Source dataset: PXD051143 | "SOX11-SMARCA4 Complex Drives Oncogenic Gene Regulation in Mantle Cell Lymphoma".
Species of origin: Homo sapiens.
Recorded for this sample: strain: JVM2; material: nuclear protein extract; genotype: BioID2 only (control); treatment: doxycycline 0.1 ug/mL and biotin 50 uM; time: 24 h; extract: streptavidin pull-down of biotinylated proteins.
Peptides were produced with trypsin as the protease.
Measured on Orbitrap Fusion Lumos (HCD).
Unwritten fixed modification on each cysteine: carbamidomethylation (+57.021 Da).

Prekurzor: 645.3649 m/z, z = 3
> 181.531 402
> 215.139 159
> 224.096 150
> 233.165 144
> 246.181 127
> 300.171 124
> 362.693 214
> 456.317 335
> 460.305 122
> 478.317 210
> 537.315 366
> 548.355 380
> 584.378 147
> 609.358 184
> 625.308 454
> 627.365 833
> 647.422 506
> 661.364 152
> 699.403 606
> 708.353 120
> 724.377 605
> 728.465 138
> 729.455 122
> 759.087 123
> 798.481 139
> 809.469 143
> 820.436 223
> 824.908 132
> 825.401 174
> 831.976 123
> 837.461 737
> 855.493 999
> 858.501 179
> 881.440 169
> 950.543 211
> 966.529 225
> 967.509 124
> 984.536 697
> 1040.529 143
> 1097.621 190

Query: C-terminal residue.
K = lysine.

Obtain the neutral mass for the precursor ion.
Taking the proton mass 1.00728 off the m/z and then multiplying by 3 gives 1933.073 Da.

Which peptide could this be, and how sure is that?
VPAGNWVLIEGVDQPIVK
Probability: 99%
Competing matches: n/a

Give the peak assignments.
y8 = 855.493 | b8 = 837.461 | y9 = 984.536 | y6 = 699.403 | b7 = 724.377 | b6 = 625.308 | y4 = 456.317 | y9-H2O = 966.529 | b8-NH3 = 820.436 | b9 = 950.543 | y10 = 1097.621 | y5 = 584.378 | a8 = 809.469 | y2 = 246.181 | y9-NH3 = 967.509